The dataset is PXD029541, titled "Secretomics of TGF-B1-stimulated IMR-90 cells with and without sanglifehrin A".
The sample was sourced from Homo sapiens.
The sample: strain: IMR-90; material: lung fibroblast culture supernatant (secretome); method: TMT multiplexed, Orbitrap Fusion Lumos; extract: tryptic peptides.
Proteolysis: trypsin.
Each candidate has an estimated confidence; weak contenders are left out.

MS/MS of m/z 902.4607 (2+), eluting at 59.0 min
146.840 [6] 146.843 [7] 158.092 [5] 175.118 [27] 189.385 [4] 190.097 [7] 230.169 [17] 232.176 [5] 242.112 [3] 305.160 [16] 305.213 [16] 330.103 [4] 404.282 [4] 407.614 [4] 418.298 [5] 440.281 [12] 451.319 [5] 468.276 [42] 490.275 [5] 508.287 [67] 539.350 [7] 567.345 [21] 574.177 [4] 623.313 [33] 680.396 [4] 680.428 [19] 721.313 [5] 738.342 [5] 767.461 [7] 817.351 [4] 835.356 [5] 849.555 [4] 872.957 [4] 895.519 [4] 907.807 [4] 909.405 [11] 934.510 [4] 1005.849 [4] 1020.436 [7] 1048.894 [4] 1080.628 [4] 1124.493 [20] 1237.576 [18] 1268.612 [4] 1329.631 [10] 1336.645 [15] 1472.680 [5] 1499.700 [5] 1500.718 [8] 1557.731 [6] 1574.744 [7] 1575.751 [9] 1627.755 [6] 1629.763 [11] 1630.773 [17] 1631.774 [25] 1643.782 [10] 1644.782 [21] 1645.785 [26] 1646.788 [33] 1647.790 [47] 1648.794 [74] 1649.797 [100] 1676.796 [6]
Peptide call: (tmtpro)-YVISQGNDDSVFR
Conf.: secure
Runners-up: none in contention
Theoretical neutral mass: 1802.9124 Da
Error: -3.1 ppm
Intensity explained: 41%
Residues whose order the peaks leave open: G6-N7, S10-F12
Identified fragments: y1-NH3 (158.092), y1 (175.118), y2-NH3 (305.160), tag ion (305.213), a1 (440.281), b1 (468.276), y4-H2O (490.275), y4 (508.287), a2 (539.350), b2 (567.345), y5 (623.313), b3 (680.428), y6-NH3 (721.313), y6 (738.342), b4 (767.461), y7-NH3 (835.356), b5 (895.519), y8 (909.405), y9-NH3 (1020.436), y10 (1124.493), y11 (1237.576), y12 (1336.645)